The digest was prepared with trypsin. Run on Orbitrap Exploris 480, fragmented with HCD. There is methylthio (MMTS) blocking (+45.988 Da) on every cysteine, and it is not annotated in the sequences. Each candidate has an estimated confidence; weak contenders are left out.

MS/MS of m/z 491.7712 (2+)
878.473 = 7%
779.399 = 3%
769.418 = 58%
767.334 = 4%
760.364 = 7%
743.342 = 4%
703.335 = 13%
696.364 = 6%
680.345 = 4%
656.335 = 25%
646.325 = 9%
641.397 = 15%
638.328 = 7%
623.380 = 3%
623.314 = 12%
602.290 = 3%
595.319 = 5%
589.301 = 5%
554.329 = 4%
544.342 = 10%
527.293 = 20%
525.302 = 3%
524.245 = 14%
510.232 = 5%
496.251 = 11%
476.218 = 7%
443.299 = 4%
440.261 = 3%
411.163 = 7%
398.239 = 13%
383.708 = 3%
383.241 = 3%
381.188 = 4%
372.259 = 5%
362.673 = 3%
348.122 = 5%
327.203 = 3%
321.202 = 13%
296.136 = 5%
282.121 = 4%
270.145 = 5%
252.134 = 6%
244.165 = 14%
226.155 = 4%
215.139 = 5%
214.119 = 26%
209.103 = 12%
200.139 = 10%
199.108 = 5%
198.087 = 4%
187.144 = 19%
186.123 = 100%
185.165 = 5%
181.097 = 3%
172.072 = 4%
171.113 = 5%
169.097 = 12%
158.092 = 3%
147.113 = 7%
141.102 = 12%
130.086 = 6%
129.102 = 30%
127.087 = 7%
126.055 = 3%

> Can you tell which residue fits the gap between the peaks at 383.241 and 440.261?
The separation is 57.020, consistent with glycine (G) at residue mass 57.021.

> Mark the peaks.
- a2, 186.12
- y7, 769.42
- y1-H2O, 129.10
- b2, 214.12
- y6, 656.34
- y5, 527.29
- y6-H2O, 638.33
- y1, 147.11
- internal ESGH, 411.16
- y1-NH3, 130.09
- internal SGHV, 381.19
- internal SGH, 282.12
- y3, 383.24
- b3, 327.20
- y4, 440.26

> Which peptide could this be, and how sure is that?
NVIESGHVK
Confidence: 90%

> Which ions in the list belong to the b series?
b2 and b3.